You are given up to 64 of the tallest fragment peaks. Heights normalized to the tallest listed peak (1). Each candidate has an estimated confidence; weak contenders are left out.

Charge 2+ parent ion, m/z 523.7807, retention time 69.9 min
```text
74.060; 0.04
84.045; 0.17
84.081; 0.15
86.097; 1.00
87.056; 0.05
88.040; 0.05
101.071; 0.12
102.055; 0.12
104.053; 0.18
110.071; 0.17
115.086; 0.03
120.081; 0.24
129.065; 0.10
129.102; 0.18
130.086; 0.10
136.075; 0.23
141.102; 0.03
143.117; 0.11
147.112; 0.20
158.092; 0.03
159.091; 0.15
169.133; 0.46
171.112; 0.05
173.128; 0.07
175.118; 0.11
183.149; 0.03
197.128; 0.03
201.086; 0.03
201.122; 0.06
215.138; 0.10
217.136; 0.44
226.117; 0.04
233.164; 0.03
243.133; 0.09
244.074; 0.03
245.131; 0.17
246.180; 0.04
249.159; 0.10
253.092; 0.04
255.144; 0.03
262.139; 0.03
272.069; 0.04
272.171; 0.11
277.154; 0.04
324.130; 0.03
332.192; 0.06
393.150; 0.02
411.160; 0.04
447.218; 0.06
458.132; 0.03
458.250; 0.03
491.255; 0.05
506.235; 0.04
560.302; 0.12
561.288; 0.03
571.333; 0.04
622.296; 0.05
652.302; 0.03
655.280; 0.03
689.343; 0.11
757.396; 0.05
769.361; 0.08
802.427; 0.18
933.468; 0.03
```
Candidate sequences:
1. LMLEIDNAK (likely)
2. IMLEIDNAK (unlikely)
Mass alone cannot separate the I and L versions.
Measured neutral mass: 1045.547 Da
Annotated peaks, assuming the first: immonium L/I at 86.097 | a2 at 217.136 | y1 at 147.112 | immonium M at 104.053 | y7 at 802.427 | y1-H2O at 129.102 | immonium E-H2O at 84.045 | b2 at 245.131 | immonium K-NH3 at 84.081 | y5 at 560.302 | immonium E at 102.055 | y6 at 689.343 | y1-NH3 at 130.086 | int LE-CO at 215.138 | int LE at 243.133 | y3 at 332.192 | y4 at 447.218 | y2-NH3 at 201.122 | immonium N at 87.056 | immonium D at 88.040 | y8 at 933.468

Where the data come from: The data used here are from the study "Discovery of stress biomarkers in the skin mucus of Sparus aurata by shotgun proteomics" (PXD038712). Organism(s): Sparus aurata. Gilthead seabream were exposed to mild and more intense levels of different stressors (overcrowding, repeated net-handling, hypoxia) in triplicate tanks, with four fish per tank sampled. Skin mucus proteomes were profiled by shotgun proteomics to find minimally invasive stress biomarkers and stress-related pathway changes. Recorded for this sample: material: skin mucus; treatment: hypoxia. Proteins were subjected to digestion with trypsin. The experiment used Q Exactive as its mass spectrometer.